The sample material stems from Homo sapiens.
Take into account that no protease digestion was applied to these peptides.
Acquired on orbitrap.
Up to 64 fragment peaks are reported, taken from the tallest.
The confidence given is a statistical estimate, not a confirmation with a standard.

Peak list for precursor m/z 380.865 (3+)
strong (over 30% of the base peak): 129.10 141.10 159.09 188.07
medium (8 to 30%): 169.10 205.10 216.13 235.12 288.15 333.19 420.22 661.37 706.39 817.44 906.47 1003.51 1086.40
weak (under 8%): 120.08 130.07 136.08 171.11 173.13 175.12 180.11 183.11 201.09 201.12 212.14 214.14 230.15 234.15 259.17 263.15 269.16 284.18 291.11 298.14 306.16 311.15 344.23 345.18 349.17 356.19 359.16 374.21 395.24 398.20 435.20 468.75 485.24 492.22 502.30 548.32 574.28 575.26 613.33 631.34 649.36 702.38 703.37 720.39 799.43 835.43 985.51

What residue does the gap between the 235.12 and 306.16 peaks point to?
Delta = 71.04; match: alanine (A) (residue mass 71.04).

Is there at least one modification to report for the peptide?
No, nothing to report.

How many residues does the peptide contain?
Residue count: 10.

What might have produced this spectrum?
- HPAEGTKSKW, high

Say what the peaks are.
159.09 -> immonium W, 235.12 -> b2, 288.15 -> b3-18, 906.47 -> y8, 1003.51 -> y9, 706.39 -> y6, 333.19 -> y2, 420.22 -> y3, 205.10 -> y1, 298.14 -> PAE internal, 306.16 -> b3, 548.32 -> y4, 835.43 -> y7, 492.22 -> b5, 985.51 -> y9-18, 344.23 -> KSK internal, 468.75 -> b9^2, 435.20 -> b4, 359.16 -> AEGT internal, 575.26 -> b6-18, 649.36 -> y5, 374.21 -> GTKS internal

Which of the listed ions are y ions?
y1, y2, y3, y4, y5, y6, y7, y8 and y9.

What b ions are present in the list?
b2, b3, b4, b5 and b9.